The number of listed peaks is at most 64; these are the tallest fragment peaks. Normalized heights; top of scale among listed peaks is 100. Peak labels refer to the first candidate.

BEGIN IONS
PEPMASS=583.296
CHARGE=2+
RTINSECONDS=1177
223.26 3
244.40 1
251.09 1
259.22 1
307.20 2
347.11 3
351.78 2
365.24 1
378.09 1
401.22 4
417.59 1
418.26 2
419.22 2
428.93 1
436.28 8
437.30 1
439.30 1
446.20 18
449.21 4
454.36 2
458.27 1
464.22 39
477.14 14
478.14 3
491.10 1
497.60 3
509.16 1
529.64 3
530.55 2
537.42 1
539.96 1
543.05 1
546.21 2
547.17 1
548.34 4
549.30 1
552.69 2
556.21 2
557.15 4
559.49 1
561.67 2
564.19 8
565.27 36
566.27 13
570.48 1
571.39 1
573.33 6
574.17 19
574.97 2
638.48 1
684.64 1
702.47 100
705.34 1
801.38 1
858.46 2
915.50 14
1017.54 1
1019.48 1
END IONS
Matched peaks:
ion	m/z
y7+	702.47
y8++ +V	401.22
y10+ +GG	915.50
b5+	464.22
b4-H2O+	347.11
b5-H2O+	446.20
a2+	223.26
a5+	436.28
precursor-H2O++	574.17
Assignment: SYGGVPSSNAVK
Conf.: very strong
PTMs: none; Chemical formula: C50H80N14O18; Backbone bonds with an ion: 3 of 11; Precursor neutral mass: 1164.577 Da; Specificity: one end was not made by the enzyme; Residues the ladder does not order: S1-Y2, P6-K12

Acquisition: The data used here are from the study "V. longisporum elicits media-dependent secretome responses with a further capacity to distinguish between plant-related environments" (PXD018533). Species of origin: Verticillium longisporum. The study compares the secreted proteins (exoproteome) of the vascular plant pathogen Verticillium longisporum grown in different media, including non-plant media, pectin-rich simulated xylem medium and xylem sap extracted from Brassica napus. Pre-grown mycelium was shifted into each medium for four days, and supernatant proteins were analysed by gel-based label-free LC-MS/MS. Sample details: strain: Vl43; material: culture supernatant (exoproteome); medium: simulated xylem medium; time: 4 days in test medium after 4 days pre-culture. Peptides were produced with trypsin as the protease. Acquisition details: instrument LTQ Orbitrap Velos, fragmentation CID. Fragment masses are of low resolution, good to about 0.5 m/z.